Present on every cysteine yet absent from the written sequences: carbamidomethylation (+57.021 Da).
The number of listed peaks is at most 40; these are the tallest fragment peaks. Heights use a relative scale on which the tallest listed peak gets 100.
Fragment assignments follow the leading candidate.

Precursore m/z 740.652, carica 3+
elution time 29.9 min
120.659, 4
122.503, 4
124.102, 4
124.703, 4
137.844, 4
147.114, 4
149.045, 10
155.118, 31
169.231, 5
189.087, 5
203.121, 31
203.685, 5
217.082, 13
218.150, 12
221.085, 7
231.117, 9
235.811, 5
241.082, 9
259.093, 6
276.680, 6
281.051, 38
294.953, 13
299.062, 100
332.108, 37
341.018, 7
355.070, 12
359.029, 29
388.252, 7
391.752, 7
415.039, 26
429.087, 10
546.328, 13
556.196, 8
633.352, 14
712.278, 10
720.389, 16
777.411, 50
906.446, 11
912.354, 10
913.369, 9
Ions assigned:
147.114 → y1
189.087 → a2
217.082 → b2
218.150 → y2
332.108 → b3
388.252 → y4
546.328 → y6
633.352 → y7
712.278 → b7
720.389 → y8
777.411 → y9
906.446 → y10
912.354 → b9
Candidates, best first: {"SEDPPGQ[Deamidated]EAGSEEEGSSASGLAK": "99%"}
Modifications: deamidation on Q7
Formula: C88H138N24O43
Calculated monoisotopic mass: 2218.9350 Da
Intensity explained: 33%
Organism: Homo sapiens
Neutral mass: 2218.934 Da

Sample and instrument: Taxon: Homo sapiens. The digesting enzyme was trypsin. MS/MS fragmentation: HCD.